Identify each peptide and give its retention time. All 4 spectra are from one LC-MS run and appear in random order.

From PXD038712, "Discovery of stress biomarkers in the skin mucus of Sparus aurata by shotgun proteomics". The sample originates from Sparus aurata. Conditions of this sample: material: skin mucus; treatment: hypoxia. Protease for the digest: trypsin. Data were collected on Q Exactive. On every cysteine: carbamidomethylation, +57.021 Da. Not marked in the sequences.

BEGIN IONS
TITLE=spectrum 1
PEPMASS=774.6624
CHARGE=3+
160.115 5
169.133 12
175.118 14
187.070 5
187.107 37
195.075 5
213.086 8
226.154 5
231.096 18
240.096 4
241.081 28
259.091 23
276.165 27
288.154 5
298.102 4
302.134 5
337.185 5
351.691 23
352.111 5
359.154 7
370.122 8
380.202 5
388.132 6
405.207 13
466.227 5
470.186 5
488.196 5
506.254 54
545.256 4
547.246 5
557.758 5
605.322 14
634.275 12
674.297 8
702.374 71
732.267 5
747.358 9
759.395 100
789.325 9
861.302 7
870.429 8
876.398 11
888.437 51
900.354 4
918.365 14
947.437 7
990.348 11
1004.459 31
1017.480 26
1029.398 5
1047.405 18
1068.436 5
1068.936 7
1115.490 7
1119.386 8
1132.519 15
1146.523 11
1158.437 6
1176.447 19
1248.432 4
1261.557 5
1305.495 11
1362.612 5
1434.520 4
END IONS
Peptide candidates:
#1 SVDDKEDEEEEEEGPVTETR (confident)
Fragment annotation: 175.12 = y1 | 187.07 = int EG | 187.11 = b2 | 213.09 = int TE-H2O | 231.10 = int TE | 241.08 = int EE-H2O | 259.09 = int EE | 276.17 = y2 | 302.13 = b3 | 351.69 = y6++ | 359.15 = int DDK | 370.12 = int EEE-H2O | 380.20 = y7++ | 388.13 = int EEE | 405.21 = y3 | 488.20 = int DDKE | 506.25 = y4 | 545.26 = b5 | 605.32 = y5 | 674.30 = b6 | 702.37 = y6 | 759.40 = y7 | 789.33 = b7 | 870.43 = y8-H2O | 888.44 = y8 | 900.35 = b8-H2O | 918.37 = b8 | 1017.48 = y9 | 1029.40 = b9-H2O | 1047.41 = b9 | 1068.44 = y18++ | 1068.94 = y18++ 13C | 1146.52 = y10 | 1158.44 = b10-H2O | 1176.45 = b10 | 1305.50 = b11 | 1434.52 = b12
Retention time: 32.6 min

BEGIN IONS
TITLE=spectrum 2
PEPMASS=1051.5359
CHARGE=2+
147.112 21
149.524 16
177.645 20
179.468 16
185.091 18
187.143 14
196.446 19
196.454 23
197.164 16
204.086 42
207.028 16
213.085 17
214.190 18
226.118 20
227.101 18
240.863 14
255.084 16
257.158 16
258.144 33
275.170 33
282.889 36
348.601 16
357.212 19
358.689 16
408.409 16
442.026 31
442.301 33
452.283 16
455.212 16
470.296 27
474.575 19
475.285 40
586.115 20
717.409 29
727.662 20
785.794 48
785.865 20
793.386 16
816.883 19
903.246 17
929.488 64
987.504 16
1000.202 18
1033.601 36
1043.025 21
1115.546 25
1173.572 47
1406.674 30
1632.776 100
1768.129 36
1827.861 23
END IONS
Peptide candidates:
#1 KIDLPEYQGEPDEISIQK (confident)
Fragment annotation: 147.11 = y1 | 185.09 = int PD-CO | 213.09 = int PD | 214.19 = a2 | 227.10 = int PE | 257.16 = y2-H2O | 258.14 = y2-NH3 | 275.17 = y2 | 357.21 = b3 | 442.30 = a4 | 452.28 = b4-H2O | 455.21 = int DLPE | 470.30 = b4 | 475.29 = y4 | 717.41 = y6 | 816.88 = y14++ | 929.49 = y8 | 987.50 = b8 | 1043.03 = p-NH3++ | 1115.55 = y10 | 1173.57 = b10 | 1406.67 = y12 | 1632.78 = y14
Retention time: 90.3 min

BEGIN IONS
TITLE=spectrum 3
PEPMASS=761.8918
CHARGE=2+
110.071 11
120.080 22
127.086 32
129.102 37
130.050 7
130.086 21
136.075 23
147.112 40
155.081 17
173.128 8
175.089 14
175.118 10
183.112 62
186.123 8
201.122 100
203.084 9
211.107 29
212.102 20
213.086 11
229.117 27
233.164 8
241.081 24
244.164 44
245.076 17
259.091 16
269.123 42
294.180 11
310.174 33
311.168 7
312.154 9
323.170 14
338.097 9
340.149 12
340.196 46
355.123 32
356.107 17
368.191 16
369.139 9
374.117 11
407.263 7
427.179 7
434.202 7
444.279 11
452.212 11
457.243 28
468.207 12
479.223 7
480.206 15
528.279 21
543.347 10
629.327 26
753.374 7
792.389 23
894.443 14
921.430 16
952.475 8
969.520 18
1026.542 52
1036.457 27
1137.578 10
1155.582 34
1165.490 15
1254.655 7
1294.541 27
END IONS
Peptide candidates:
#1 GPNVEGPDVDVSLPK (confident)
Fragment annotation: 127.09 = a2 | 129.10 = y1-H2O | 130.09 = y1-NH3 | 147.11 = y1 | 155.08 = b2 | 244.16 = y2 | 269.12 = b3 | 311.17 = int PNV | 312.15 = int PDV | 340.20 = a4 | 368.19 = b4 | 427.18 = int PDVD | 444.28 = y4 | 479.22 = b5-H2O | 480.21 = b5-NH3 | 543.35 = y5 | 753.37 = p-NH3++ | 969.52 = y9 | 1026.54 = y10 | 1137.58 = y11-H2O | 1155.58 = y11 | 1254.66 = y12
Apparently also in the isolation window: EVEEDEYTAFYK, charge 2, m/z 761.83; its peaks: 229.12 = b2 | 310.17 = y2 | 457.24 = y3 | 528.28 = y4 | 629.33 = y5 | 792.39 = y6 | 921.43 = y7 | 1036.46 = y8 | 1294.54 = y10
Retention time: 81.7 min

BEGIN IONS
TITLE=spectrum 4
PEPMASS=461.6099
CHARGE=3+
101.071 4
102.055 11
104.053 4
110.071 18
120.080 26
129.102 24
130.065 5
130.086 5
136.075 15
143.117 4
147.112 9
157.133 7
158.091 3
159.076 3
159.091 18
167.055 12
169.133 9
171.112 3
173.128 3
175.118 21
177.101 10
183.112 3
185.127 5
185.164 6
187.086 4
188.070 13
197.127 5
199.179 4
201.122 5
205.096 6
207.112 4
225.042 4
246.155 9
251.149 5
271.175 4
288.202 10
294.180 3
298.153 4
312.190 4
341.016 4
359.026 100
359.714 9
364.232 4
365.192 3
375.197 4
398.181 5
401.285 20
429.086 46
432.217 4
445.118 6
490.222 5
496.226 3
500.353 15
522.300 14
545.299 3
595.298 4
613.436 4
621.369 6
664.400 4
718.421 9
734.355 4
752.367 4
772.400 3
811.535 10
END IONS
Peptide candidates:
#1 EGAWKPTLVILR (confident)
Fragment annotation: 102.06 = a1 | 158.09 = y1-NH3 | 159.08 = a2 | 159.09 = immonium W | 175.12 = y1 | 271.18 = y2-NH3 | 288.20 = y2 | 294.18 = int PTL-H2O | 312.19 = int PTL | 401.29 = y3 | 500.35 = y4 | 613.44 = y5 | 752.37 = b7-H2O | 811.54 = y7
Retention time: 106.5 min